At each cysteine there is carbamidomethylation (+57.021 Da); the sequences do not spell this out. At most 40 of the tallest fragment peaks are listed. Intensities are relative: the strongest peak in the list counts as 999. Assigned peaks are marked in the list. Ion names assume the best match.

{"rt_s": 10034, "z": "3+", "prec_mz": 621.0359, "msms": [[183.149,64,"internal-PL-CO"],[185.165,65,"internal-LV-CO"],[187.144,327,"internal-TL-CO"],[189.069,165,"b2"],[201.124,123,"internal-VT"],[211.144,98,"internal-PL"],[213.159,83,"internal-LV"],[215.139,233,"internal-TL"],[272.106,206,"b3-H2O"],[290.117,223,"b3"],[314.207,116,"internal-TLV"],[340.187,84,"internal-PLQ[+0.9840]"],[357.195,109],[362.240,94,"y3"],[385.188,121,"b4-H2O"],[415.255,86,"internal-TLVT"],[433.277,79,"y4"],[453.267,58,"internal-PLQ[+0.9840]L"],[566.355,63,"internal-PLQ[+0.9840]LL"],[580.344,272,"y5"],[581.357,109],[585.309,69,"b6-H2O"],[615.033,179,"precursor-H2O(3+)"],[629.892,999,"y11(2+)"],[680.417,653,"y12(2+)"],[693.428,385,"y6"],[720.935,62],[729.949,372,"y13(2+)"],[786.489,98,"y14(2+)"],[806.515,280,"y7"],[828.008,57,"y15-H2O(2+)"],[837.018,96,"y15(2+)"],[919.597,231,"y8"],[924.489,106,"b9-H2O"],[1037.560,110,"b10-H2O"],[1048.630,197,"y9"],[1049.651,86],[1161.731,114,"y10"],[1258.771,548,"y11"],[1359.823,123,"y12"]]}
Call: GMTLVTPLQ[+0.9840]LLLFASKK (prob. 99%)
Monoisotopic mass: 1860.0794 Da
Error: +3.4 ppm
Neutral mass: 1860.086 Da
Order not fixed by the main ion series: G1-M2, S15-K17

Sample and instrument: Taxon: Homo sapiens. The sample: run type: fraction series; material: cell lysate tryptic digest; method: 2D SCX-RP UHPLC-MS/MS, long gradients; fraction: SCX 500 mM salt step. Digest: trypsin. Dissociation method: HCD.